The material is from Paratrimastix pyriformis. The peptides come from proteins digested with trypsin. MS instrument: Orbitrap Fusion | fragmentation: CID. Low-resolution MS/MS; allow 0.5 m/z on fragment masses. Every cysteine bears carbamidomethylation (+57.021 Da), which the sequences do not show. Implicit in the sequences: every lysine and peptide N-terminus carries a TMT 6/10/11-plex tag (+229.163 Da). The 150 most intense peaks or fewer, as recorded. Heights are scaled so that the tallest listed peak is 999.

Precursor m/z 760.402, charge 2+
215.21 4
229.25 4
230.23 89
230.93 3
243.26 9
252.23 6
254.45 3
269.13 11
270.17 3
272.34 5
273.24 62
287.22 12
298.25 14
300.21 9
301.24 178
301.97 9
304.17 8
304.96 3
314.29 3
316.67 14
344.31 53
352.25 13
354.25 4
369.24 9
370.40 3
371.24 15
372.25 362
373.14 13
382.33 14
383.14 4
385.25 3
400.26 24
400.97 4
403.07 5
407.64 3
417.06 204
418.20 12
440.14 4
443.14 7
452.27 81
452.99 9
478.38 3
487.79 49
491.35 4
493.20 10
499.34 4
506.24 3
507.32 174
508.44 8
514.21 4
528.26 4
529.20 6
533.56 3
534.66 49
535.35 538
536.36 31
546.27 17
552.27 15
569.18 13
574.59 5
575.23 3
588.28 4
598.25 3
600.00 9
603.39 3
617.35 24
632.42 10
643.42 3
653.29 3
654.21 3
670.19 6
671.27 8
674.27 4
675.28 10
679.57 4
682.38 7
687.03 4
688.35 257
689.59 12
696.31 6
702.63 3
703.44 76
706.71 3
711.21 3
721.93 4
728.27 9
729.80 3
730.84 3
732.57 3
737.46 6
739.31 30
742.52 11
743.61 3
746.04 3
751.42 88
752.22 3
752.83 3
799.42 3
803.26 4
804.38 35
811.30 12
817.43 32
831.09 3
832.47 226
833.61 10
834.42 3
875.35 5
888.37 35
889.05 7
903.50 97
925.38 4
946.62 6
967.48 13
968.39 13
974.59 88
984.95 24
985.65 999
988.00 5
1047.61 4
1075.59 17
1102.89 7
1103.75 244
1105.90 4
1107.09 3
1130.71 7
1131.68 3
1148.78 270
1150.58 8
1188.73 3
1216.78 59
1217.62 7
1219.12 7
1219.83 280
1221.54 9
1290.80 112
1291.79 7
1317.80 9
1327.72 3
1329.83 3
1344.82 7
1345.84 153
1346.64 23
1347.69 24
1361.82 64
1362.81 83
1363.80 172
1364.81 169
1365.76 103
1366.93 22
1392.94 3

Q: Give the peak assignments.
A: 985.65 = y9 | 535.35 = b3 | 372.25 = b2 | 1219.83 = y11 | 1148.78 = y10 | 688.35 = y6 | 1103.75 = b9 | 832.47 = b6 | 301.24 = b1 | 507.32 = a3 | 1345.84 = b11 | 903.50 = b7 | 751.42 = precursor-H2O 2+ | 974.59 = b8 | 703.44 = b5 | 273.24 = a1 | 1216.78 = b10 | 344.31 = a2 | 888.37 = y8 | 817.43 = y7 | 536.36 = b3 isotope | 617.35 = y5 | 373.14 = b2 isotope | 833.61 = b6 isotope | 1217.62 = b10 isotope

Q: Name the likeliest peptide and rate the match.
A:
1. AAYPAEAAELER [very strong, 99%]

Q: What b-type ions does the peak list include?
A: b1, b2, b3, b5, b6, b7, b8, b9, b10 and b11.

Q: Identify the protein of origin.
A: transketolase (PAPYR_458, A0ABQ8UYJ8), residues 498 to 509.

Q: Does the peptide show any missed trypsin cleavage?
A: No site was missed.

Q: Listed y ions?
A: y5, y6, y7, y8, y9, y10 and y11.